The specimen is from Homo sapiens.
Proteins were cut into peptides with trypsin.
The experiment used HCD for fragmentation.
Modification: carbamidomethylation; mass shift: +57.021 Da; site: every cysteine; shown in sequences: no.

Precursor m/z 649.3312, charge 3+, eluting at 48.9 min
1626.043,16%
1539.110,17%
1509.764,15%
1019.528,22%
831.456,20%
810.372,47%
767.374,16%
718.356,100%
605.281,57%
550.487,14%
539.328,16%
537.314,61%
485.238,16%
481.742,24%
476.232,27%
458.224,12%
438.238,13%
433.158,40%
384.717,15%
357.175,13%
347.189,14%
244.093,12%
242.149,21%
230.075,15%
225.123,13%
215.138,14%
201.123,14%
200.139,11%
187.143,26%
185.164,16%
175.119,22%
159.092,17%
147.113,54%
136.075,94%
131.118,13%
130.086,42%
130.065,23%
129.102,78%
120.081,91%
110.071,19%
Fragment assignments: {"147.113": "y1+ +K", "347.189": "y3+ +AE", "476.232": "y4+ +E", "605.281": "y5+ +E", "718.356": "y6+ +L", "831.456": "y7+ +L", "1019.528": "y9+ +ST", "242.149": "b2+ +LQ", "485.238": "b4+ +NE", "129.102": "y1-H2O+", "130.086": "y1-NH3+", "458.224": "y4-H2O+", "225.123": "b2-NH3+", "810.372": "b7-NH3+", "357.175": "internal NEL"}
Top hit: LQNELDNVSTLLEEAEK at M+1 (0.90)
Elemental formula: C82H137N21O33
Monoisotopic mass: 1943.9688 Da
Bond coverage: 9 of 16
Species: Homo sapiens
Precursor neutral mass: 1944.972 Da (M+1 peak)
Residues whose order the peaks leave open: L1-Q2, N3-E4, L5-V8, S9-T10, A15-E16